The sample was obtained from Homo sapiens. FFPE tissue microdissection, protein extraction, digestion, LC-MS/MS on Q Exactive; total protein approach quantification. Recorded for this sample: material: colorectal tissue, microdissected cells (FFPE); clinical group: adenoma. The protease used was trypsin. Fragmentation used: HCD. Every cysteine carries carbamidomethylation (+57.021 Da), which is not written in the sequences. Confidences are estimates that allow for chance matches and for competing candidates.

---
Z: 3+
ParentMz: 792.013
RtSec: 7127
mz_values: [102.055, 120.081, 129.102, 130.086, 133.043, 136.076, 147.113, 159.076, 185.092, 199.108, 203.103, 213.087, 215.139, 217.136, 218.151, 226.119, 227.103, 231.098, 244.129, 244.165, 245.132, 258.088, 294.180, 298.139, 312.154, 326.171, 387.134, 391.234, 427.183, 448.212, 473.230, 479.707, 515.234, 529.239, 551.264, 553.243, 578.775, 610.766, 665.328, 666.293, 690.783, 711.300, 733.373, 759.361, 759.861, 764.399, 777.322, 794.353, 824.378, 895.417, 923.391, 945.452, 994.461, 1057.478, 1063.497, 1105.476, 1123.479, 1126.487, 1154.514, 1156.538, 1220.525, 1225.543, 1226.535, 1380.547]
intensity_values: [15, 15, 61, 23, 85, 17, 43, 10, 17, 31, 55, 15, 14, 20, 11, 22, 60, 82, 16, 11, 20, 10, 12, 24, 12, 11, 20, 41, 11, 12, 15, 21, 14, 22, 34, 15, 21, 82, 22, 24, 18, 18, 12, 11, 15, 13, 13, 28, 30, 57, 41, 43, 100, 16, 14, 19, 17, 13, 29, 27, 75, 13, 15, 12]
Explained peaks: 147.113 = y1, 294.180 = y2, 391.234 = y3, 551.264 = y4, 666.293 = y5, 794.353 = y6, 923.391 = y7, 1123.479 = y9, 1220.525 = y10, 610.766 = y10²⁺, 1380.547 = y11, 690.783 = y11²⁺, 231.098 = b2, 711.300 = b6, 824.378 = b7, 895.417 = b8, 448.212 = b8²⁺, 1154.514 = b10, 129.102 = y1-H2O, 130.086 = y1-NH3, 777.322 = y6-NH3, 213.087 = b2-H2O, 312.154 = b3-H2O, 427.183 = b4-H2O, 203.103 = a2, 199.108 = PE-CO internal, 227.103 = PE internal, 298.139 = PEA internal, 387.134 = CPE internal, 102.055 = immonium E, 120.081 = immonium F, 133.043 = immonium C(cam)
Leading candidate: TEVDEHLAVCPEAEQDCPFK
Chance of being right: 0.99
Modified residues: only the fixed ones | Monoisotopic mass: 2373.0253 Da | Matched intensity: 64% | From protein: TNF receptor-associated factor 5 (TRAF5, O00463) | Position in protein: 206-225 | Species: Homo sapiens | Measured neutral mass: 2373.017 Da